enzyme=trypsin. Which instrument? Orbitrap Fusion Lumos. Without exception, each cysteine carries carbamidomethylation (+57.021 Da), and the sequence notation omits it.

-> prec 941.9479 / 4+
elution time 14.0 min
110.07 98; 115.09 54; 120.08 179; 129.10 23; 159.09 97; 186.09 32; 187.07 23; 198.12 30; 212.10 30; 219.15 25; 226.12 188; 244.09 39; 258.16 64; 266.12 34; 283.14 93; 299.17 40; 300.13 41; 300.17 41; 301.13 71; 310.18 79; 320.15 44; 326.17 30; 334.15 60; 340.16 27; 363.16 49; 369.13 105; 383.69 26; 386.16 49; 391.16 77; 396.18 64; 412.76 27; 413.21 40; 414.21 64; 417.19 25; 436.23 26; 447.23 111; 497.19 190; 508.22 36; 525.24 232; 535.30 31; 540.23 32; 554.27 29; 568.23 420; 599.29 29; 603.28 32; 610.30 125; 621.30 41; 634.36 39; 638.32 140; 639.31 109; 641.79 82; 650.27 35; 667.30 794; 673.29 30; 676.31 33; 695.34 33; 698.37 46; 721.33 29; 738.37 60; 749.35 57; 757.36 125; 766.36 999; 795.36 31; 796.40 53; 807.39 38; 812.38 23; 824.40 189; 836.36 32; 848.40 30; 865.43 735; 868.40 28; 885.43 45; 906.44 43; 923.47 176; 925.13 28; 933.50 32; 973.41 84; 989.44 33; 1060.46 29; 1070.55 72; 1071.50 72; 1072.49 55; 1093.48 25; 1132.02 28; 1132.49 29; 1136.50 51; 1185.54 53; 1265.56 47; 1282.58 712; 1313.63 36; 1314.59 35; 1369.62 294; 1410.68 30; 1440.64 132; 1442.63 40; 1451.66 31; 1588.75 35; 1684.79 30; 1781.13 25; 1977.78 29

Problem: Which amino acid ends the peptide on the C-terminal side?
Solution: Lysine, i.e. K.

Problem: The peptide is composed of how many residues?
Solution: 34 residues in total.

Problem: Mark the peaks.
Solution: immonium H 110.07 | immonium F 120.08 | y1-H2O 129.10 | immonium W 159.09 | internal QG 186.09 | internal GE 187.07 | internal PQ-CO 198.12 | internal PN 212.10 | internal PQ 226.12 | internal GGE 244.09 | internal HQ 266.12 | internal PQG 283.14 | internal QAV 299.17 | internal QGGG 300.13 | internal LW 300.17 | internal YH 301.13 | y2 310.18 | b6++ 334.15 | internal PQGG 340.16 | b3 369.13 | b7++ 383.69 | internal FGGE 391.16 | internal HQAV 436.23 | y3 447.23 | b4 497.19 | internal PQGGGQ 525.24 | a5 540.23 | b5 568.23 | y4 610.30 | y10++ 641.79 | b6-NH3 650.27 | b6 667.30 | internal PNGEQF 673.29 | y11-H2O++ 676.31 | b14++ 695.34 | a7 738.37 | b7-NH3 749.35 | y5 757.36 | b7 766.36 | b8-NH3 848.40 | b8 865.43 | y6-NH3 868.40 | y6 885.43 | y17++ 989.44 | y8 1071.50 | y19++ 1132.02 | y9 1185.54 | y10-NH3 1265.56 | y10 1282.58 | y11 1369.62 | y12 1440.64

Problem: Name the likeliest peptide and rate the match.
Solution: {"CAHQAVVVPQGGGQLWVFGGEFASPNGEQFYHYK": "secure, 99%"}